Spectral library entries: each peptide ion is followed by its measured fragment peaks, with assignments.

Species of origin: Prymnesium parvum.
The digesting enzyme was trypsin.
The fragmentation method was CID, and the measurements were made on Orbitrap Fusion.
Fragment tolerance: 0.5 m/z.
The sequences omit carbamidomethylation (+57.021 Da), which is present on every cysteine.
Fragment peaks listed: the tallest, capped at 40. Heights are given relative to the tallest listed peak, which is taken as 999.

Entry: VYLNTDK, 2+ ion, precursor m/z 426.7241
136.16|114 = imm. Y
187.23|107
188.15|47
215.13|95
235.15|527 = a2
246.13|67
262.14|30 = y2
263.14|404 = b2
311.23|34
339.13|132
349.13|122
354.16|32
376.22|64 = b3
377.19|33
393.32|107
394.36|53
408.21|82
408.68|59
417.19|204
417.73|374 = p-H2O++
418.27|45
420.20|75
420.52|86
441.20|66
477.26|107 = y4
486.08|39
496.18|158
559.28|34
559.78|35
560.25|73
589.93|45
590.39|999 = y5
595.32|45
603.36|31
636.36|45
637.36|178
638.39|44
706.26|34 = b6
707.32|31
753.43|127 = y6
Estimated probability: 98%

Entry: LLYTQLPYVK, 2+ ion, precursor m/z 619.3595
199.17|220 = a2
227.23|240 = b2
228.21|72
246.12|65 = y2
345.11|86
390.28|165 = b3
391.09|94
409.20|73 = y3
491.24|75 = b4
492.31|101
497.78|70
498.25|104
499.11|93
506.28|860 = y4
506.77|431 = y8++
507.28|821
531.20|109
557.36|290
592.17|96
601.36|251 = b5-H2O
602.23|168
603.25|74
610.79|782 = p-H2O++
611.29|570 = p-NH3++
682.50|82
715.36|92 = b6-NH3
716.61|72
732.44|325 = b6
733.51|508
734.39|150
747.46|84 = y6
748.51|112
757.47|84
759.38|70
848.41|153 = y7
849.48|273
1011.62|197 = y8
1012.61|999
1013.70|189
1092.60|271
Estimated probability: 99%

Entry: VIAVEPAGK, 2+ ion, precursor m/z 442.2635
158.15|39
175.09|98
185.17|360 = a2
202.99|48
204.33|36 = y2
213.18|283 = b2
215.03|26
219.18|25
231.11|52
255.13|28
284.26|78 = b3
288.25|42
325.23|27
356.94|27
372.30|33 = y4
382.16|45
383.36|54 = b4
403.17|25
407.56|30
410.15|44
424.16|239
424.77|32
425.27|154
430.13|45
432.74|137
433.20|227 = p-H2O++
433.77|46
435.99|110
500.79|35
501.30|79 = y5
531.70|28
539.47|30
547.23|26
562.79|31
600.43|72 = y6
652.16|43
652.49|66 = a7
653.50|49
653.99|27
671.39|999 = y7
Estimated probability: 98%

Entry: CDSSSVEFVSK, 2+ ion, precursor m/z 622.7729
234.20|224 = y2
244.22|70
276.09|346 = b2
327.24|81
333.25|141 = y3
346.18|70
358.14|91
363.07|208 = b3
404.21|85
432.10|171 = b4-H2O
450.21|93 = b4
473.21|140
480.29|268 = y4
586.39|186
596.19|70
600.30|90
604.70|199
605.28|393
606.22|216
609.36|288 = y5
613.82|944 = p-H2O++
614.35|999
614.81|187
708.34|235 = y6
709.24|100 = y6 13C
748.20|134
748.59|78
795.48|281 = y7
796.39|104 = y7 13C
814.47|81
882.48|292 = y8
883.41|82 = y8 13C
918.59|196
957.65|86
969.56|559 = y9
970.52|321 = y9 13C
994.43|83
1001.46|100
1011.48|118 = b9
1072.53|73
Estimated probability: 99%

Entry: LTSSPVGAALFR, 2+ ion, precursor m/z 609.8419
215.13|81 = b2
371.11|148 = b4-H2O
375.24|108
398.15|117
399.21|99
416.18|115
432.27|320
488.21|86 = y4-H2O
506.30|97 = y4
512.26|73
515.73|129
524.79|113
530.29|258
531.36|210
576.65|168
585.27|74 = b6
586.30|77
591.34|82
591.91|180
597.65|96
598.10|117
600.34|379
600.88|999 = p-H2O++
603.38|91
634.35|152 = y6
640.29|170
640.79|84
657.36|73
660.41|190
688.27|80
729.42|87
730.46|143
731.42|128
740.37|81
775.40|248
830.58|357 = y8
861.53|86
917.50|147 = y9
1004.60|233 = y10
1105.58|75 = y11
Estimated probability: 99%